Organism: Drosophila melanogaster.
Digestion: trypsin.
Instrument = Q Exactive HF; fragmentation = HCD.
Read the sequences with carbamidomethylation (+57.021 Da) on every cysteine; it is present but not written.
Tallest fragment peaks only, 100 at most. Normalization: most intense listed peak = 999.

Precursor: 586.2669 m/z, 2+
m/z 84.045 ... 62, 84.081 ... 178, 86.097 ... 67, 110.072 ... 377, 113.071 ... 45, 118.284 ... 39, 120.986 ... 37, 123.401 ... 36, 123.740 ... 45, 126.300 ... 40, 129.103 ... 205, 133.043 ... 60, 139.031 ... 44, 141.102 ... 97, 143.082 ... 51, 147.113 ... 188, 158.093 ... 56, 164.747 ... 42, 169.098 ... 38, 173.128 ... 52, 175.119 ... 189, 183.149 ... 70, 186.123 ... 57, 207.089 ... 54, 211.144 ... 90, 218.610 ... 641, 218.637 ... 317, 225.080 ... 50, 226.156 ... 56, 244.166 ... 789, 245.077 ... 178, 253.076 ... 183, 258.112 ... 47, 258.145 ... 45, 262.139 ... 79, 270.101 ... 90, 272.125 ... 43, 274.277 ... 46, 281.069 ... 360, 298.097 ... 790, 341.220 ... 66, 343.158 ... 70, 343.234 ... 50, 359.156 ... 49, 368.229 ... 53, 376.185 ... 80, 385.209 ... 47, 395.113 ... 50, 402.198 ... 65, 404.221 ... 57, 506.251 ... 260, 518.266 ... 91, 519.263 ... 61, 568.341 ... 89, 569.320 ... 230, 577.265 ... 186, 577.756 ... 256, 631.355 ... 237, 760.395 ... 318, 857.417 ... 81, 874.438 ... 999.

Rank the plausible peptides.
1. CHNELNQTR - 0.99

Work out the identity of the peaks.
175.119: y(1), 404.221: y(3), 518.266: y(4), 631.355: y(5), 760.395: y(6), 874.438: y(7), 506.251: y(8)(2+), 298.097: b(2), 158.093: y(1)-NH3, 857.417: y(7)-NH3, 395.113: b(3)-NH3, 133.043: a(1), 270.101: a(2), 577.265: p-H2O(2+), 577.756: p-NH3(2+), 84.045: Imm-E-H2O, 86.097: Imm-L/I, 110.072: Imm-H

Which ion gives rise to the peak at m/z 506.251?
m/z 506.251 is due to y(8)(2+), that is, the last 8 residues (HNELNQTR), charge 2+.

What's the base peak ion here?
At m/z 874.438 the ion is y(7), which denotes the last 7 residues (NELNQTR), charge 1+.

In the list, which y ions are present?
y1, y3, y4, y5, y6, y7 and y8.

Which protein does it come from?
Myosin heavy chain, muscle (Mhc, P05661), residues 1223 to 1231 (not unique: other genes encoding it, 1).